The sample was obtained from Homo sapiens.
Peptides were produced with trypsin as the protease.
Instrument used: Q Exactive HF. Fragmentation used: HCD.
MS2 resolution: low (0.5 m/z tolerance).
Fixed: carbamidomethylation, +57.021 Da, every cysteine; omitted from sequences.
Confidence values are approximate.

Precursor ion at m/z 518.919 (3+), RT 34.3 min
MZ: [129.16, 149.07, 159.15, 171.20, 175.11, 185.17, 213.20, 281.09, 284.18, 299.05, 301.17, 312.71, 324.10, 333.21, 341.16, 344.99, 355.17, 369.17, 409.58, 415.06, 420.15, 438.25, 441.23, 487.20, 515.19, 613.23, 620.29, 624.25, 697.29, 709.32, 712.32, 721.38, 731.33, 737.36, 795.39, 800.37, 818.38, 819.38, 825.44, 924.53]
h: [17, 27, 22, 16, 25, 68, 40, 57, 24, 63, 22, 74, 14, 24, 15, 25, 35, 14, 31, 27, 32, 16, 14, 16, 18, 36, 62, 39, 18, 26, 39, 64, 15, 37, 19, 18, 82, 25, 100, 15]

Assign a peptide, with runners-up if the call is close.
HYHEGLPTTWGTR
How sure: 0.99

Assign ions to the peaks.
- 175.11: y1 +R
- 333.21: y3 +GT
- 620.29: y5 +TW
- 721.38: y6 +T
- 818.38: y7 +P
- 409.58: y7^2+
- 709.32: y12^2+
- 301.17: b2 +HY
- 438.25: b3 +H
- 284.18: b4^2+ +E
- 624.25: b5 +G
- 737.36: b6 +L
- 369.17: b6^2+
- 800.37: y7-H2O
- 420.15: b3-H2O
- 312.71: b5^2+ or b8^3+
- 159.15: immonium W
- 819.38: y7 isotope

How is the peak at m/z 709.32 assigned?
m/z 709.32, ion y12^2+, the last 12 residues (YHEGLPTTWGTR), charge 2+.

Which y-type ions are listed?
y1, y3, y5, y6, y7 and y12.